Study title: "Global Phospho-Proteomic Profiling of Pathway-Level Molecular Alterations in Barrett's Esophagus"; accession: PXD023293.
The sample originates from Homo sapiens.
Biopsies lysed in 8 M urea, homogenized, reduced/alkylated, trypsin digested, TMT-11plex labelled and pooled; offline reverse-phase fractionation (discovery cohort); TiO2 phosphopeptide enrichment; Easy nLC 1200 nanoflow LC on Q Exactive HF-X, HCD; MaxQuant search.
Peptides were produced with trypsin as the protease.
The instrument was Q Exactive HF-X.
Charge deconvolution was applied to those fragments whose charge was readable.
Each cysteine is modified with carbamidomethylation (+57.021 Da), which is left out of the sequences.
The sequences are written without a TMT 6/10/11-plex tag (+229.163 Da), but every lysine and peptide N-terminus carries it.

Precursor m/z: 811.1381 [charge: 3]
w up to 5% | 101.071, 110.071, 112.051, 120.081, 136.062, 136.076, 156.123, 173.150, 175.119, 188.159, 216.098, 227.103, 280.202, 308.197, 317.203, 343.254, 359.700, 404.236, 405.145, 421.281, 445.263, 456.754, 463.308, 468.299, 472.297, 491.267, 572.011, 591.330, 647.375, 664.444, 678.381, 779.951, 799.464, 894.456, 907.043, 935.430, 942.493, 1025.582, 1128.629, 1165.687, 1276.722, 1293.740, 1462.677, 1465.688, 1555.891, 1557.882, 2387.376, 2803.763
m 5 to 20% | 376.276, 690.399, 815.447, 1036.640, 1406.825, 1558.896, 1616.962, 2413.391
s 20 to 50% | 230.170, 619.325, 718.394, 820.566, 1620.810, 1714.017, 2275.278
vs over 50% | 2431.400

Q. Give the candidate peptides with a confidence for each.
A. SSSQVPPILQETDKSK - 99%

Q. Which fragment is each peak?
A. Imm-Q 101.071, internal SQ 216.098, intact tag 230.170, internal PPI 308.197, b1 317.203, y1 376.276, b2 404.236, internal PPIL 421.281, y2 463.308, y4++ 468.299, b3 491.267, a4 591.330, b4 619.325, y7++ 647.375, internal PPILQE 678.381, a5 690.399, b5 718.394, b6 815.447, y3 820.566, y12++ 907.043, b8 1025.582, y5 1036.640, y6 1165.687, y7-NH3 1276.722, y7 1293.740, y8 1406.825, y10 1616.962, y11 1714.017, p 2431.400